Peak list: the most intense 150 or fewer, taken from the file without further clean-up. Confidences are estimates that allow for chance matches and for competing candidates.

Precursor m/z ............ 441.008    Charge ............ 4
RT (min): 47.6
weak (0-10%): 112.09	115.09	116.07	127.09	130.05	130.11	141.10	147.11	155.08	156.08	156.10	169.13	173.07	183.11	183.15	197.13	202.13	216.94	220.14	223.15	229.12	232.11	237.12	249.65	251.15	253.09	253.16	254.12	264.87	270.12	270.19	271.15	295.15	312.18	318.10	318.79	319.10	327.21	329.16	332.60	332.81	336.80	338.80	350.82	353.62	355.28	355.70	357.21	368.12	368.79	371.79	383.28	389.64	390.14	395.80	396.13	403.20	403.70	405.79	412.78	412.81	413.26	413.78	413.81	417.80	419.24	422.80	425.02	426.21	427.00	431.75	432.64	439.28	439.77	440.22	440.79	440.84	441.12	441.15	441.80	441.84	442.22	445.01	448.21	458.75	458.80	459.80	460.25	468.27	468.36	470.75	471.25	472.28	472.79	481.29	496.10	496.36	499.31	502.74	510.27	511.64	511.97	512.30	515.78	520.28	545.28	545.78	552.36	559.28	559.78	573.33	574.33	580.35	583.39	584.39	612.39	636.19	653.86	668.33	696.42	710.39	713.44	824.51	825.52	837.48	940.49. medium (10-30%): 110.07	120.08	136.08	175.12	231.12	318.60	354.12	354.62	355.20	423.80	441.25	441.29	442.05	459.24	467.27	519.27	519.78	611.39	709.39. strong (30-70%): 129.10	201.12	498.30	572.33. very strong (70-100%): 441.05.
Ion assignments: 175.12: y1 +R, 312.18: y2 +H, 459.24: y3 +F, 572.33: y4 +I, 709.39: y5 +H, 355.20: y5++, 837.48: y6 +K, 419.24: y6++, 940.49: y7 +C, 470.75: y7++, 519.27: y8++ +P, 511.64: y12+++, 229.12: b2 +DI, 498.30: b4 +IR, 249.65: b4++, 611.39: b5 +I, 295.15: y2-NH3, 201.12: a2, 583.39: a5, 223.15: internal HI-CO, 232.11: internal CK, 251.15: internal HI, 270.19: internal IR, 329.16: internal PCK, 383.28: internal IIR, 496.36: internal IIRI, 110.07: immonium H, 112.09: immonium R-NH3, 120.08: immonium F, 202.13: a2 isotope, 355.70: y5++ isotope, 460.25: y3 isotope, 471.25: y7++ isotope, 499.31: b4 isotope, 511.97: y12+++ isotope, 512.30: y12+++ 2nd isotope, 519.78: y8++ isotope, 520.28: y8++ 2nd isotope, 573.33: y4 isotope, 574.33: y4 2nd isotope, 584.39: a5 isotope, 612.39: b5 isotope, 710.39: y5 isotope
Candidates:
- DIIRILPCKHIFHR (confidence 0.99)
Mods: none; Formula: C81H133N25O17S; From protein: E3 ubiquitin-protein ligase RNF149 (RNF149, Q8NC42); Residues: 280-293; Protein's organism: Homo sapiens; Precursor neutral mass: 1760.003 Da; Residues whose order the peaks leave open: D1-I2, I3-R4

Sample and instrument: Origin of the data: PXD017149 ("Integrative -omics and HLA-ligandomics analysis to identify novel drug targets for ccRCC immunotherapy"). Taxon: Homo sapiens. Sample conditions: material: tumor tissue; clinical group: clear cell renal cell carcinoma; extract: HLA class II peptides (Tü39 and L243 immunoprecipitation). These are peptides measured without any protease digest. Which instrument and fragmentation? LTQ Orbitrap and HCD.